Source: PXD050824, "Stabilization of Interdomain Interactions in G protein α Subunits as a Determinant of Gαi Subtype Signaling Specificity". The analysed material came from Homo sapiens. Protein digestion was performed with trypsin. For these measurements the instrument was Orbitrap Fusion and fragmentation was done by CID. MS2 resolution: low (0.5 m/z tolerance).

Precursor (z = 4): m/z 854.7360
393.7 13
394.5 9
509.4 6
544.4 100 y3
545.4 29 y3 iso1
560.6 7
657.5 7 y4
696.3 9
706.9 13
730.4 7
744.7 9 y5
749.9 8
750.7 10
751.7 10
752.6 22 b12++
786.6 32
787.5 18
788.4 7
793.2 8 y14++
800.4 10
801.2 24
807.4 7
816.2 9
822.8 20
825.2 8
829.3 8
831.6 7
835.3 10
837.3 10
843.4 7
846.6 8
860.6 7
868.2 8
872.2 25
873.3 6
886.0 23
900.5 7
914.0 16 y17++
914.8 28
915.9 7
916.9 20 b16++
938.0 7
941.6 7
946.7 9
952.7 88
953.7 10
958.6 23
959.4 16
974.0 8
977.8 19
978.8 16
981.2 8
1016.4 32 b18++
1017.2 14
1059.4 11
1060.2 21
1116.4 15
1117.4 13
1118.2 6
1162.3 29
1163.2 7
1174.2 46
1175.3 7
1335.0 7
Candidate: (+229.16)-FLVVLNFGDVGLSAGLQASDLPASASLPAK(+229.16)
Assignment confidence: 90%
PTMs: a TMT 6/10/11-plex tag on the N-terminus and a TMT 6/10/11-plex tag on K30
Formula: C151[13C]8H257N35[15N]2O45
Calculated monoisotopic mass: 3414.9168 Da
Precursor mass error: -0.6 ppm
Matched intensity: 24%
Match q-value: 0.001
Source protein: Amino acid transporter heavy chain SLC3A2 (SLC3A2, P08195)
Order not shown by the fragments: F1-L12, A14-L16, Q17-A18, S19-A25, P28-K30